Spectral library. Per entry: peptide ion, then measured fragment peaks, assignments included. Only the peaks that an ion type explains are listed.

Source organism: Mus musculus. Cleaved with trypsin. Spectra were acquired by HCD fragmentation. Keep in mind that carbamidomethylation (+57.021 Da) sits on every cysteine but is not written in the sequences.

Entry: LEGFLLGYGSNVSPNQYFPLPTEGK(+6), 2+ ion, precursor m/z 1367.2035
120.081 13 immonium F
136.076 6 immonium Y
210.155 4 y2+
243.134 11 b2+
261.159 3 int(FL)
300.156 15 b3+
310.140 4 int(PTE-H2O)
318.182 12 int(GFL)
321.187 10 y3-H2O+
328.151 4 int(PTE)
334.141 13 int(EGF)
339.197 4 y3+
340.162 4 int(PNQ)
419.229 11 a4+
429.212 5 b4-H2O+
431.264 4 int(GFLL)
440.245 5 y4+
447.224 13 b4+
519.286 10 y5-H2O+
532.313 16 a5+
537.298 100 y5+
560.312 6 b5+
650.383 5 y6+
747.435 62 y7+
894.503 22 y8+
1396.719 6 y12+
1397.725 10 y12+ 13C
1483.751 5 y13+
Estimated confidence: 99%

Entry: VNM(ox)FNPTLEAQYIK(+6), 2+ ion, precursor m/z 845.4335
120.081 52 immonium F
136.076 12 immonium Y
153.133 12 y1+
214.118 33 b2+
262.085 27 int(NM(ox))
266.217 8 y2+
267.116 13 int(M(ox)F-CO)
295.111 17 int(M(ox)F)
297.156 8 b3-CH4SO+
361.153 31 b3+
409.154 27 int(NM(ox)F)
429.279 15 y3+
441.234 7 int(PTLE)
480.226 8 a4+
492.210 9 int(EAQY)
508.222 7 b4+
523.194 8 int(NM(ox)FN)
557.338 11 y4+
605.239 7 b5-NH3+
622.264 9 b5+
628.375 26 y5+
640.333 9 int(PTLEAQ)
757.420 22 y6+
870.501 13 y7+
971.548 7 y8+
1068.602 100 y9+
1182.646 24 y10+
1329.715 16 y11+
Estimated confidence: 99%